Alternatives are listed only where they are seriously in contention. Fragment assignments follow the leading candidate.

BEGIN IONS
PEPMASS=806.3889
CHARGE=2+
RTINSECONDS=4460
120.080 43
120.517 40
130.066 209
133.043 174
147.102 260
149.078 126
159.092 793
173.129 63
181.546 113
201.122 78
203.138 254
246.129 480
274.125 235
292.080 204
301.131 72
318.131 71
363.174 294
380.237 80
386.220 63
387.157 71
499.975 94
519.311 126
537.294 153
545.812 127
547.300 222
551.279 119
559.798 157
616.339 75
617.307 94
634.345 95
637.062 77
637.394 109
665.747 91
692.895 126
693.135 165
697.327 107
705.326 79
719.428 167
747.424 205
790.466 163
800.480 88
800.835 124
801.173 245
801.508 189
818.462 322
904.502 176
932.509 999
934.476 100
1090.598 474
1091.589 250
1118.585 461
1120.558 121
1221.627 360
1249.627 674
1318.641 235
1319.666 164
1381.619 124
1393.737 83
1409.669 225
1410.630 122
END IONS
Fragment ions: 203.138 y2; 363.174 y3; 547.300 b5; 634.345 b6; 747.424 b7; 818.462 b8; 932.509 b9; 1118.585 b10; 559.798 b10²⁺; 1249.627 b11; 1409.669 b12; 705.326 b12²⁺; 617.307 b6-NH3; 551.279 b10-NH3²⁺; 519.311 a5; 719.428 a7; 790.466 a8; 1090.598 a10; 1221.627 a11; 246.129 int(C(+57.02)L-CO); 274.125 int(C(+57.02)L); 292.080 int(MC(+57.02)); 301.131 int(NW); 318.131 int(WM); 133.043 imm. C(cam); 159.092 imm. W
Peptide: GYRGISLANWMC(+57.02)LA (confident, 99%)
PTMs: carbamidomethylation on C12
Elemental formula: C71H110N20O19S2
Precursor error: -4.0 ppm
Matched intensity: 64%
Cleavages seen: 8 of 13
Protein match: Lysozyme C (LYZ, P61626)
Residues: 37-50
Taxon: Homo sapiens
Order not shown by the fragments: G1-I5, L13-A14

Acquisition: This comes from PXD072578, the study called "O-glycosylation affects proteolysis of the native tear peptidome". Material from Homo sapiens was analysed. The sample: material: tear fluid; extract: endogenous peptides (10 kDa filtrate). Proteolytic digestion was not part of the sample preparation. Fragmentation: HCD; instrument: Orbitrap Eclipse.